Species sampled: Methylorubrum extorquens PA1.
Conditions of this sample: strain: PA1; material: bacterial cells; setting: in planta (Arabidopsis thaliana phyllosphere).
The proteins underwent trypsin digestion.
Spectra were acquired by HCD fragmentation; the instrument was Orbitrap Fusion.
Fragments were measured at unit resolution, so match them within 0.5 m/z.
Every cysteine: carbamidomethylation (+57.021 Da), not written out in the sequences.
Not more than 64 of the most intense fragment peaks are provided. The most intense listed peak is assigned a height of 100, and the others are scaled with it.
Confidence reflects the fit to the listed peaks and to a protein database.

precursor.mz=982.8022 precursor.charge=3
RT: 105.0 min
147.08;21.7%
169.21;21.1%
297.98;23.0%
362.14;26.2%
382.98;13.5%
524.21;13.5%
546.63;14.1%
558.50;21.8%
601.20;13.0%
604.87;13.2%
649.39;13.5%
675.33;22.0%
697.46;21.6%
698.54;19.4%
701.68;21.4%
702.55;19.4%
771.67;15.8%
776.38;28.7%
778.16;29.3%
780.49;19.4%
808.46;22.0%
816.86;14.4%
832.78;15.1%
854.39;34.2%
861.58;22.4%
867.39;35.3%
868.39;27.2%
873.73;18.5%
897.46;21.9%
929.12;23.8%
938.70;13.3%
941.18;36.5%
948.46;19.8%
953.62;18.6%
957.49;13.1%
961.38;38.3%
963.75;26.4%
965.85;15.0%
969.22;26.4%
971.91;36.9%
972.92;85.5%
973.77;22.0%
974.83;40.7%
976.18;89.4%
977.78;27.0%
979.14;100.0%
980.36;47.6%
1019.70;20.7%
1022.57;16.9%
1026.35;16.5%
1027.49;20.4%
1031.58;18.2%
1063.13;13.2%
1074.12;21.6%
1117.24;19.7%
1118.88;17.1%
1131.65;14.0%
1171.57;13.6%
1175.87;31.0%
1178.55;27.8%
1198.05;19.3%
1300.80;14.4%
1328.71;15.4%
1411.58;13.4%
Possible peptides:
1. ESSPLSEYEPAESLEGNFLSAYIAGASK, probability 90%
Modifications: none | Precursor mass error: +1.0 ppm | Explained intensity: 13% | Neutral mass: 2945.385 Da | Order taken from the database: E1-S6, E7-Y8, P10-L19, A21-A24, G25-S27
Peaks accounted for:
mz,ion
147.08,y_1
362.14,y_4
601.20,b_6
780.49,y_8
867.39,y_9
974.83,b_18-H2O 2+
1022.57,b_9
1027.49,y_20 2+
1031.58,b_19-H2O 2+